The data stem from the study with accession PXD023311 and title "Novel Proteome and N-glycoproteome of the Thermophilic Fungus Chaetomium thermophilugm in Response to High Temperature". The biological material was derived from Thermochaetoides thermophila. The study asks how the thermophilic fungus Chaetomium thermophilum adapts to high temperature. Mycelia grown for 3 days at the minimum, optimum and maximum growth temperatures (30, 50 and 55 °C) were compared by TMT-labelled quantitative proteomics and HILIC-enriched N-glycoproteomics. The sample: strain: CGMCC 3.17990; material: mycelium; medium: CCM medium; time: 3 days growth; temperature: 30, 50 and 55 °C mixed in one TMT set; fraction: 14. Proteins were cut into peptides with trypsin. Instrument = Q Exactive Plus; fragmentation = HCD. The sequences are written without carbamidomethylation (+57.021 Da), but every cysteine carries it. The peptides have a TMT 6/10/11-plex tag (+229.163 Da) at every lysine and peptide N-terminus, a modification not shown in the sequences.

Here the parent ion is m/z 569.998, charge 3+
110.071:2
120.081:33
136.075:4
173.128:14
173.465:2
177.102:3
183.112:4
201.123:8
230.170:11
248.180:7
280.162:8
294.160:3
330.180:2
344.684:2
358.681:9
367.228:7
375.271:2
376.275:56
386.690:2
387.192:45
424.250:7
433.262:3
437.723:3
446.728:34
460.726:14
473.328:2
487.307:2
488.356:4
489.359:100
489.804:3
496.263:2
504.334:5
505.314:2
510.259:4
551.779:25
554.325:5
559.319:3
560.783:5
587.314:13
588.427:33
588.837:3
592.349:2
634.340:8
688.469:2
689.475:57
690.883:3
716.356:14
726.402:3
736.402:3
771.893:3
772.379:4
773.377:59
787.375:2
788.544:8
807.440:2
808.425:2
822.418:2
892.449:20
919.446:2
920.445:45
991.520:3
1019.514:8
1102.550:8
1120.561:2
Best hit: HGYEGFVTVLK
Reliability: 99%
Lower-ranked matches: none
Modified residues: only the fixed ones
Chemical formula: C75[13C]8H128N16[15N]2O20
Monoisotopic mass: 1706.9761 Da
Explained intensity: 82%
Backbone bonds with an ion: 10 of 10
Taxon: Chaetomium thermophilum
Order not fixed by the main ion series: none
Explained peaks:
376.275  y1
489.359  y2
588.427  y3
689.475  y4
788.544  y5
367.228  b1
424.250  b2
587.314  b3
294.160  b3^2+
716.356  b4
358.681  b4^2+
773.377  b5
387.192  b5^2+
920.445  b6
460.726  b6^2+
1019.514  b7
510.259  b7^2+
1120.561  b8
560.783  b8^2+
1102.550  b8-H2O
551.779  b8-H2O^2+
559.319  a3
892.449  a6
991.520  a7
173.128  internal VT-CO
183.112  internal VT-H2O
201.123  internal VT
110.071  imm H
120.081  imm F
136.075  imm Y
230.170  tag ion